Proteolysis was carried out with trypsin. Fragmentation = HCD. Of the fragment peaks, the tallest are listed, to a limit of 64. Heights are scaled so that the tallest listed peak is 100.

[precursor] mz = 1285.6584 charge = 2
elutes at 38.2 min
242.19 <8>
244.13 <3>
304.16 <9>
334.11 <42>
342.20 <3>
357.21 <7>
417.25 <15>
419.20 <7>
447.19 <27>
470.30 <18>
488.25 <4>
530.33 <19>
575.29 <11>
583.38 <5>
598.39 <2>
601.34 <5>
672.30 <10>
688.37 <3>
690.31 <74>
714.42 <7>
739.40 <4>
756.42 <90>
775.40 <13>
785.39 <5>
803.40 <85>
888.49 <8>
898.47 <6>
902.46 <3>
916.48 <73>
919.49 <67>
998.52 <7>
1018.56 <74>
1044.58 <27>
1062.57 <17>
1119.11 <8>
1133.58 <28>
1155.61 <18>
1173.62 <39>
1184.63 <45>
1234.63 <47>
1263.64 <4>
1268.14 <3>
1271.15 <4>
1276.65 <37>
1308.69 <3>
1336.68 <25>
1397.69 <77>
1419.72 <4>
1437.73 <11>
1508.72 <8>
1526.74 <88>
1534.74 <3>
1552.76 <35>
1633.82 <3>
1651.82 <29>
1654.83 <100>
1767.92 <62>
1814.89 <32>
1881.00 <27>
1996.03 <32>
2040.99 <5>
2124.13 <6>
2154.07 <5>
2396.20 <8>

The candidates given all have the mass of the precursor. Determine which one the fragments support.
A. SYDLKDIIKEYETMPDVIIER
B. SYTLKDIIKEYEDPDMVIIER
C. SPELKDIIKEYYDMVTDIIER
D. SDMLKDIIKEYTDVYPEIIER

D
Counting the matched b and y ions gives 6 for A, 6 for B, 6 for C and 35 for D.

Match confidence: very strong, 99%
Peaks accounted for:
242.19,internal LK
244.13,internal KD
304.16,y2
334.11,b3
342.20,internal DII
357.21,internal LKD
417.25,y3
419.20,a4
447.19,b4
470.30,internal LKDI
488.25,internal DMLK
530.33,y4
575.29,b5
672.30,b6-H2O
690.31,b6
739.40,y6-NH3
756.42,y6
775.40,a7
785.39,b7-H2O
803.40,b7
888.49,a8
898.47,b8-H2O
902.46,y7-NH3
916.48,b8
919.49,y7
998.52,y16 2+
1018.56,y8
1044.58,b9
1062.57,y17 2+
1119.11,y18 2+
1133.58,y9
1155.61,b10-H2O
1173.62,b10
1184.63,y19 2+
1234.63,y10
1276.65,parent-H2O 2+
1308.69,a11
1336.68,b11
1397.69,y11
1419.72,b12-H2O
1437.73,b12
1508.72,y12-H2O
1526.74,y12
1534.74,b13-H2O
1552.76,b13
1633.82,b14-H2O
1651.82,b14
1654.83,y13
1767.92,y14
1814.89,b15
1881.00,y15
1996.03,y16
2040.99,b17
2124.13,y17
2154.07,b18
2396.20,b20